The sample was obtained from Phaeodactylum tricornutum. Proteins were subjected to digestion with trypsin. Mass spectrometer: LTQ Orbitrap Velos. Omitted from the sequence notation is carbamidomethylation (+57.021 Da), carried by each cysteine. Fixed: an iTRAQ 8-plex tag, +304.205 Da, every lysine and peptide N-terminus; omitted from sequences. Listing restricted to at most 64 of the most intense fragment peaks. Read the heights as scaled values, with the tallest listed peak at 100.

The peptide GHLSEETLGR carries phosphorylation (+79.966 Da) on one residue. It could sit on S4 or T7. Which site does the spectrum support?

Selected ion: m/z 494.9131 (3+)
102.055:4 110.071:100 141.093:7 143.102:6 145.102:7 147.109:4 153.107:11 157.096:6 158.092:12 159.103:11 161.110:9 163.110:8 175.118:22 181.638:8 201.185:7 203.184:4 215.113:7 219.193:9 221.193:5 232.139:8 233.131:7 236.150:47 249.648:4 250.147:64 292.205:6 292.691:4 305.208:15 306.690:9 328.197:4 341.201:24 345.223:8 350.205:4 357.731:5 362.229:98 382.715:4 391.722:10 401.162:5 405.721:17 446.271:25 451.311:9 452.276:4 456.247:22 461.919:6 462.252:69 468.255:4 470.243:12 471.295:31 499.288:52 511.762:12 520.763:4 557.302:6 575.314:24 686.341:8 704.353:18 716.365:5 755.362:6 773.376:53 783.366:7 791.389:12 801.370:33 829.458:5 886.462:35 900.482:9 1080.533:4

S4 carries the modification: GHLS[Phospho]EETLGR. The ion evidence from y4 at 446.271, y5 at 575.314 and y6 at 704.353 matches a modified S4 and not a modification on T7.

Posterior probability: 99%
Fragment annotation: 110.071 -> imm. H; 362.229 -> b1; 462.252 -> parent-H3PO4^3+; 250.147 -> b2^2+; 773.376 -> y7-H3PO4; 499.288 -> b2; 886.462 -> y8-H3PO4; 471.295 -> a2; 446.271 -> y4; 341.201 -> b4-H3PO4^2+; 575.314 -> y5; 175.118 -> y1; 704.353 -> y6; 405.721 -> b5-H3PO4^2+; 305.208 -> cleaved tag; 470.243 -> b6-H3PO4^2+; 158.092 -> y1-NH3; 306.690 -> b3^2+; 345.223 -> y3; 232.139 -> y2; 686.341 -> y6-H2O; 215.113 -> y2-NH3; 557.302 -> y5-H2O; 328.197 -> y3-NH3; 520.763 -> b7-H3PO4^2+; 102.055 -> imm. E